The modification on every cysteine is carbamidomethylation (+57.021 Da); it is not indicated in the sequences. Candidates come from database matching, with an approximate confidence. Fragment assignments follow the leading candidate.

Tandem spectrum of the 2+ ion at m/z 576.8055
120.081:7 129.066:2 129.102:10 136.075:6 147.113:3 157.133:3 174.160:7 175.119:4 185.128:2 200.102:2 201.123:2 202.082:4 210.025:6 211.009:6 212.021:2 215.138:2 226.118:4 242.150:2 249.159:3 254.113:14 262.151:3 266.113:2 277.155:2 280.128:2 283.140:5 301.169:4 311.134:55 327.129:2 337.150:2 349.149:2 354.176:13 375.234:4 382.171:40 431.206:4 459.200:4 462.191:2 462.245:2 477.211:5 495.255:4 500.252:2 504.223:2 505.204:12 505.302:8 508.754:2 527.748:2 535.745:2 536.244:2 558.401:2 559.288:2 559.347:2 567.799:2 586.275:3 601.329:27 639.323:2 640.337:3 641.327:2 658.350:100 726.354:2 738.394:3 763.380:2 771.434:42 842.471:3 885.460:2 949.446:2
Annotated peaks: y1+ +R = 175.12; y2+ +S = 262.15; y3+ +L = 375.23; y5+ +PE = 601.33; y6+ +G = 658.35; y7+ +L = 771.43; y8+ +A = 842.47; b3+ +[Gln->pyro-Glu]-QAA = 254.11; b4+ +G = 311.13; b5+ +A = 382.17; b6+ +L = 495.26; y6-H2O+ = 640.34; y6-NH3+ = 641.33; a3+ = 226.12; a4+ = 283.14; a5+ = 354.18; precursor-H2O++ = 567.80; int. AG = 129.07; int. AL-CO = 157.13; int. AL = 185.13; int. AAG = 200.10; int. LS = 201.12; int. GAL = 242.15
Rank 1: [Gln->pyro-Glu]-QAAGALGPELSR, probability 99%
Modified residues: cyclisation to pyroglutamate on the N-terminus | Calculated mass: 1151.5935 Da | Precursor mass error: +2.6 ppm | Intensity explained: 70% | Bond coverage: 8 of 11 | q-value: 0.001 | Source protein: Lipid-binding protein (LSP1, Q59KV8) | Measured neutral mass: 1151.596 Da | Residues the ladder does not order: Q1-A3, P8-E9

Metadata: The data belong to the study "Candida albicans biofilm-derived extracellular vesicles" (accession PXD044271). This sample is of Candida albicans origin. Proteomic identification of proteins carried by extracellular vesicles isolated from 48-h biofilms of Candida albicans, used to study the vesicles' roles in caspofungin tolerance, biofilm detachment and proteolytic activity. The deposited run covers vesicles from strain SC5314. Conditions of this sample: strain: SC5314; material: biofilm-derived extracellular vesicles; medium: RPMI 1640 with HEPES; time: 48 h biofilm growth. Protein cleavage by trypsin. MS/MS acquired on Q Exactive HF.